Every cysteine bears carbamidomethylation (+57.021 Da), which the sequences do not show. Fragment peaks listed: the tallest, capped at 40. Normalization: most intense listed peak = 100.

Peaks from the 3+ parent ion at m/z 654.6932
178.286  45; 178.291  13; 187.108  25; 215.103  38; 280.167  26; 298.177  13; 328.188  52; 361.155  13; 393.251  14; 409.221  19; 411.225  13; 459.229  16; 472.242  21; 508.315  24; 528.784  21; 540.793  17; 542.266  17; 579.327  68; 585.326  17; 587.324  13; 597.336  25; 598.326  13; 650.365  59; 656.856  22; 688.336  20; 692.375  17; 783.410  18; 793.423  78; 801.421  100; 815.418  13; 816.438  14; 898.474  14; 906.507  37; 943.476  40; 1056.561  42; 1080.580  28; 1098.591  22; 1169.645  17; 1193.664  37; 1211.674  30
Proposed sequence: KDLSEELQILE(+14.02)AGLFSR 40%
Fragment assignments: {"y3": 409.221, "y5": 579.327, "y6": 650.365, "y7": 793.423, "y8": 906.507, "b7": 815.418, "b8": 943.476, "b8^2": 472.242, "b9": 1056.561, "b9^2": 528.784, "b10": 1169.645, "b10^2": 585.326, "b11^2": 656.856, "b12^2": 692.375, "internal-E(+14.02)A-CO": 187.108, "internal-E(+14.02)A": 215.103, "internal-LE(+14.02)A": 328.188}

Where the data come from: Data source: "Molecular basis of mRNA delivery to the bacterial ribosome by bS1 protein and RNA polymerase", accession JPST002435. The sample was prepared from Escherichia coli. Sample details: fraction: peptide SEC fraction 7. The peptides come from proteins digested with trypsin. Data were collected with HCD fragmentation on Orbitrap Fusion Lumos.